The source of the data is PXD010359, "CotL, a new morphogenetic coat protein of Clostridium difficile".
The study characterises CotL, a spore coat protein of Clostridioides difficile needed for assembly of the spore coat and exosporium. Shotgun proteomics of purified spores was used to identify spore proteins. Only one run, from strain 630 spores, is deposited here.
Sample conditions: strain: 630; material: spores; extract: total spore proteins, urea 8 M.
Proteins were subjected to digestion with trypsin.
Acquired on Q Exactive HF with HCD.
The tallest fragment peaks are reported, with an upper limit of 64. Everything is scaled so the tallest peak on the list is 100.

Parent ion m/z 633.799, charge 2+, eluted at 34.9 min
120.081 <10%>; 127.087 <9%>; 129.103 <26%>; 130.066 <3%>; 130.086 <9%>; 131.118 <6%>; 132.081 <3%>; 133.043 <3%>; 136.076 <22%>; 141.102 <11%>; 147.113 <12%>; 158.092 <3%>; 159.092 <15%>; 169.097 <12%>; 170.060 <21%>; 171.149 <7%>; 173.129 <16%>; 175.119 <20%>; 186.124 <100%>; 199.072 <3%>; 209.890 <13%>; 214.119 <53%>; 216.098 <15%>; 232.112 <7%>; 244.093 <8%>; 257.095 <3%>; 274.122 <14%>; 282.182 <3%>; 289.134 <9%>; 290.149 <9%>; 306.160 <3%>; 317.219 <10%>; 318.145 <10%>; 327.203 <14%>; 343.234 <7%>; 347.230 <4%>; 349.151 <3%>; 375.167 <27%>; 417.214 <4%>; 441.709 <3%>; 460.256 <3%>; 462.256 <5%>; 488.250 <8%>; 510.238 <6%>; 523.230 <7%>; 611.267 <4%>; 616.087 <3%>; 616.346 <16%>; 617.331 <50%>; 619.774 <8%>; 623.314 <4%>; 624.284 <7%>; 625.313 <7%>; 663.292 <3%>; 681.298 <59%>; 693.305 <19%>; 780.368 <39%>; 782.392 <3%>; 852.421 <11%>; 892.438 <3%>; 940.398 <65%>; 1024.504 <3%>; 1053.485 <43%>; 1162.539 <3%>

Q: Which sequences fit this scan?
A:
* NVIC(+57.02)VGTTSC(+57.02)R | 99%

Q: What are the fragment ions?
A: 175.119 y1, 523.230 y4, 624.284 y5, 681.298 y6, 780.368 y7, 940.398 y8, 1053.485 y9, 214.119 b2, 327.203 b3, 158.092 y1-17, 663.292 y6-18, 625.313 b6-18, 186.124 a2, 274.122 internal IC(+57.02), 133.043 C(cam) immonium